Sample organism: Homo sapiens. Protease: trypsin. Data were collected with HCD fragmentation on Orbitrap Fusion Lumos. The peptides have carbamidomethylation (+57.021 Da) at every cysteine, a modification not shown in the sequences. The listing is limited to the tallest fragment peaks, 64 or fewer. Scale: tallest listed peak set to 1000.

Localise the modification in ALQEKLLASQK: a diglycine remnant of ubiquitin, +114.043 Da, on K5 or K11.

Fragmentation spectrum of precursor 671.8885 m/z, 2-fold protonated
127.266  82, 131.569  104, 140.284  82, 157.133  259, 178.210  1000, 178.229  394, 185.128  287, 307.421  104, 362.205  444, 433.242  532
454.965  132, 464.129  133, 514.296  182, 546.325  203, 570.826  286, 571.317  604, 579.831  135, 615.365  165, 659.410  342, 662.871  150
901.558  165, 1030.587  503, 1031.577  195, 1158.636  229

Result: site K5, ALQEK(+114.04)LLASQK. The modification must be on K5, not on K11, to fit y3 at 362.205, y4 at 433.242 and y6 at 659.410.

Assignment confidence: 99%
Annotation: 157.133 [a2], 185.128 [b2], 362.205 [y3], 433.242 [y4], 546.325 [y5], 570.826 [y9-18^2], 571.317 [y9-17^2], 579.831 [y9^2], 659.410 [y6], 662.871 [prec-18^2], 901.558 [y7], 1030.587 [y8], 1158.636 [y9]